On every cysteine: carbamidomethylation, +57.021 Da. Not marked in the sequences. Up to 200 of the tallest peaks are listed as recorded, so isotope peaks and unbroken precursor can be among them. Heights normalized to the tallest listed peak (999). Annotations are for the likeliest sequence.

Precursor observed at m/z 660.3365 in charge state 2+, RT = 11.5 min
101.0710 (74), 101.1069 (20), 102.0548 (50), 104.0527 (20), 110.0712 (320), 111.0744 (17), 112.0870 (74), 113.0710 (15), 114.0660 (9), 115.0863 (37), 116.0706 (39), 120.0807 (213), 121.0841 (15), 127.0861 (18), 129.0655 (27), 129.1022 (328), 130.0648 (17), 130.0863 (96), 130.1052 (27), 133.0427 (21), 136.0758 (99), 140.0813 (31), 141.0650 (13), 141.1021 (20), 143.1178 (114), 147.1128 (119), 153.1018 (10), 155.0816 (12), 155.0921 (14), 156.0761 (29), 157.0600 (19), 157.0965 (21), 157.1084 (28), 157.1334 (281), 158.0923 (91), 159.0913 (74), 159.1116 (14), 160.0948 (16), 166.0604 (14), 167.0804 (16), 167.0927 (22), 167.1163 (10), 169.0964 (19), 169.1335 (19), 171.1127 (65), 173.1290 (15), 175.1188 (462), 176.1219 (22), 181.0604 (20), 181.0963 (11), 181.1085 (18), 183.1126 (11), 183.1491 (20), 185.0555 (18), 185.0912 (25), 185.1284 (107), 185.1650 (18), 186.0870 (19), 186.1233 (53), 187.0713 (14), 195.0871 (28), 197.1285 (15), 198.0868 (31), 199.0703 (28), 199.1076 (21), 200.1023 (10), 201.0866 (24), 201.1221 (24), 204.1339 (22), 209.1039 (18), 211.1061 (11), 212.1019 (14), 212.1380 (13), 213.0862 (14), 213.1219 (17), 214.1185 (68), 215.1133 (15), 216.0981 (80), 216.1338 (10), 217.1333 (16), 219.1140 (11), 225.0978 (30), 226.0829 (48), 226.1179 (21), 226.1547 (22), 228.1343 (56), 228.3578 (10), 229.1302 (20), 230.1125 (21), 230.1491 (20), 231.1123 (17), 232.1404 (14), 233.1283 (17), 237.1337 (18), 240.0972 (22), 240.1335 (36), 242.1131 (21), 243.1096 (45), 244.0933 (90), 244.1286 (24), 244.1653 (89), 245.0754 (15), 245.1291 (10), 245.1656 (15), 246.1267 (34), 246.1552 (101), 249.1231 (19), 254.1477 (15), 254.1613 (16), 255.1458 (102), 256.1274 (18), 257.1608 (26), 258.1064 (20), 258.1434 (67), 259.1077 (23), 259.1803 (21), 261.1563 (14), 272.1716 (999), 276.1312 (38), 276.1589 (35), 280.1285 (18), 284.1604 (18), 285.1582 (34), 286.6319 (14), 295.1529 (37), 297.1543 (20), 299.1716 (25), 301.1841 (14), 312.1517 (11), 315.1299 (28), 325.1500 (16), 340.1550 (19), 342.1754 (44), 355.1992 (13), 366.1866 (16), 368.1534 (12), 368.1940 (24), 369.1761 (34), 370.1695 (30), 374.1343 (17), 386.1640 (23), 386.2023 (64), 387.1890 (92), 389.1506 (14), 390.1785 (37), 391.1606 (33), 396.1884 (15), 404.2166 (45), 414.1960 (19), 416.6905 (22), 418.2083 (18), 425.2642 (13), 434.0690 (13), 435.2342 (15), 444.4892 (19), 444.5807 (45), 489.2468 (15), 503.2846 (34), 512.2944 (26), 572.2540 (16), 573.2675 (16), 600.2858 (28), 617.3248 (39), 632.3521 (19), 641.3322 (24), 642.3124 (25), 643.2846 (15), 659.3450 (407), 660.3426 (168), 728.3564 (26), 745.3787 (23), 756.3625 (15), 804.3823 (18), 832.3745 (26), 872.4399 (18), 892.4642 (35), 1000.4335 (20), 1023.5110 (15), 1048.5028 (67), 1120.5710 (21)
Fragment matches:
y1 +K 147.1128
y2 +E 276.1589
y3 +Q 404.2166
y4 +V 503.2846
y5 +N 617.3248
y6 +Q 745.3787
y7 +F 892.4642
b2 +AL 185.1284
b3 +N 299.1716
y1-H2O 129.1022
y1-NH3 130.0863
y2-H2O 258.1434
y3-H2O 386.2023
y3-NH3 387.1890
y6-NH3 728.3564
b2-H2O 167.1163
a2 157.1334
internal QNV 342.1754
internal FQN 390.1785
internal NEF 391.1606
internal FQNV 489.2468
imm Q 101.0710
imm K 101.1069
imm E 102.0548
imm F 120.0807
imm F iso1 121.0841
y1-H2O iso1 130.1052
Best hit: ALNEFQNVQEK, very high, 99%
Modified residues: none
Formula: C57H90N16O20
Error: +5.1 ppm
Share of listed intensity explained: 24%
Backbone bonds with an ion: 9 of 10
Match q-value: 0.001
Precursor neutral mass: 1318.658 Da
Order taken from the database: A1-L2

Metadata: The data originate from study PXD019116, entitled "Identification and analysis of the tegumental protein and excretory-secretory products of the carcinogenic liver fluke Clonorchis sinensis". Species in the dataset: Rattus norvegicus and Clonorchis sinensis. Recorded for this sample: time: adult stage. The proteins had been digested by trypsin. MS instrument: LTQ Orbitrap Elite.